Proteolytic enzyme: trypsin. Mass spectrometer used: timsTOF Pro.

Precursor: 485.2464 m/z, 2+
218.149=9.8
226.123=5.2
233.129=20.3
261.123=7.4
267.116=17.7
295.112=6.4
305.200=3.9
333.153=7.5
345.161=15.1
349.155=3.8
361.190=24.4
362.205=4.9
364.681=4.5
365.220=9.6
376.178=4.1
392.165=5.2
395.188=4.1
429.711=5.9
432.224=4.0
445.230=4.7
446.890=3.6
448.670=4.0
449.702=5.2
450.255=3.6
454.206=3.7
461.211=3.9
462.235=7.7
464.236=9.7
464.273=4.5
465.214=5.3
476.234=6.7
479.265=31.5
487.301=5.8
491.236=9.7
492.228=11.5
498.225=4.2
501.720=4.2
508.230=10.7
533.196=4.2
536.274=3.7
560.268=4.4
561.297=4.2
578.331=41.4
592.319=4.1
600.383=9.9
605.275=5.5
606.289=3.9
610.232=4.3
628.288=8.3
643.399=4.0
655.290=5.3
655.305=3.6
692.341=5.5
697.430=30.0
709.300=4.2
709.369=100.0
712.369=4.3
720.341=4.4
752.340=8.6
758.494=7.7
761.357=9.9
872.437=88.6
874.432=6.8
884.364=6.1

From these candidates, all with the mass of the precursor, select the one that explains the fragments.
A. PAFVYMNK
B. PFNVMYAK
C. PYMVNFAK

PYMVNFAK, labeled C.

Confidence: 99%
Explained peaks: y(2) 218.149 | y(3) 365.220 | y(4) 479.265 | y(5) 578.331 | y(6) 709.369 | y(7) 872.437 | b(2) 261.123 | b(3) 392.165 | b(4) 491.236 | b(5) 605.275 | b(6) 752.340 | y(4)-NH3 462.235 | y(5)-NH3 561.297 | y(6)-NH3 692.341 | a(2) 233.129 | precursor-H2O(2+) 476.234 | int YM-CO 267.116 | int YM 295.112 | int MVN 345.161 | int VNF 361.190 | int VNFA 432.224 | int MVNF 492.228